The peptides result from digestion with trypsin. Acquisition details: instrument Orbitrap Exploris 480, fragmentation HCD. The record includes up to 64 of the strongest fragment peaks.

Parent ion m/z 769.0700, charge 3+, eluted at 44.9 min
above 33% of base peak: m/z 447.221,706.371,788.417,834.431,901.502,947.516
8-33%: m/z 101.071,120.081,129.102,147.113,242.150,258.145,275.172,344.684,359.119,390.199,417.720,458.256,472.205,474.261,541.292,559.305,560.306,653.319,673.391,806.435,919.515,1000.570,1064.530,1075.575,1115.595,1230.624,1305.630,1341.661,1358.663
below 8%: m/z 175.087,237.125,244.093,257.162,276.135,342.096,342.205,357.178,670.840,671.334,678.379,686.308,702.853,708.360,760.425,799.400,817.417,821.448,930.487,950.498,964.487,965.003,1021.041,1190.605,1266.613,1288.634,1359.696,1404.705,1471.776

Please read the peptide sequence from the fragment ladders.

With a charge of 3+, the precursor at m/z 769.0700 amounts to 2304.188 Da as a neutral molecule.

Stepping through the y ions from the C-terminus, beginning from water plus a proton (19.018):
y1 147.113: +128.095 = K
y2 275.172: +128.059 = Q
y3 390.199: +115.027 = D
y4 447.221: +57.022 = G
y5 560.306: +113.085 = L/I
y6 673.391: +113.085 = L/I
y7 788.417: +115.026 = D
y8 901.502: +113.085 = L/I
y9 1000.570: +99.068 = V
y10 1115.595: +115.025 = D
y11 1230.624: +115.029 = D
y13 1471.776: +241.152 = tentatively L/I + Q, order unknown
Delta mass, final y ion to intact peptide (MH+): 833.42 = a gap that this step does not resolve

b series, read from the N-terminus, starting from a proton (1.007):
b? 458.256: +457.249 = a gap that this step does not resolve
b? 559.305: +101.049 = T
b? 706.371: +147.066 = F
b? 834.431: +128.060 = Q
b? 947.516: +113.085 = L/I
b? 1075.575: +128.059 = Q
b? 1190.605: +115.030 = D
b? 1305.630: +115.025 = D
b? 1404.705: +99.075 = V

These steps get as far as [gap 457.249]TFQLQDDVLDLLGDQK, leaving the gaps open. Read L as L or I.

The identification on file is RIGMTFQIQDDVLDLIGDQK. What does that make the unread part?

- RIGM: calculated 457.247, observed 457.249
The peptide's calculated mass is 2304.178 Da.

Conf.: very high
Assignments: 101.071 immonium Q | 120.081 immonium F | 129.102 y1-H2O | 147.113 y1 | 242.150 internal QI | 244.093 internal QD | 257.162 y2-H2O | 258.145 y2-NH3 | 275.172 y2 | 276.135 internal FQ | 342.205 internal LDL | 344.684 b6-H2O++ | 357.178 internal IQD | 359.119 internal QDD | 390.199 y3 | 417.720 b7++ | 447.221 y4 | 458.256 b4 | 472.205 internal IQDD | 474.261 b8++ | 541.292 b5-H2O | 559.305 b5 | 560.306 y5 | 653.319 b11++ | 670.840 y12-H2O++ | 671.334 y12-NH3++ | 673.391 y6 | 678.379 a6 | 702.853 b12++ | 706.371 b6 | 788.417 y7 | 806.435 a7 | 834.431 b7 | 901.502 y8 | 919.515 a8 | 930.487 b8-NH3 | 947.516 b8 | 1000.570 y9 | 1075.575 b9 | 1115.595 y10 | 1190.605 b10 | 1230.624 y11 | 1305.630 b11 | 1341.661 y12-NH3 | 1404.705 b12 | 1471.776 y13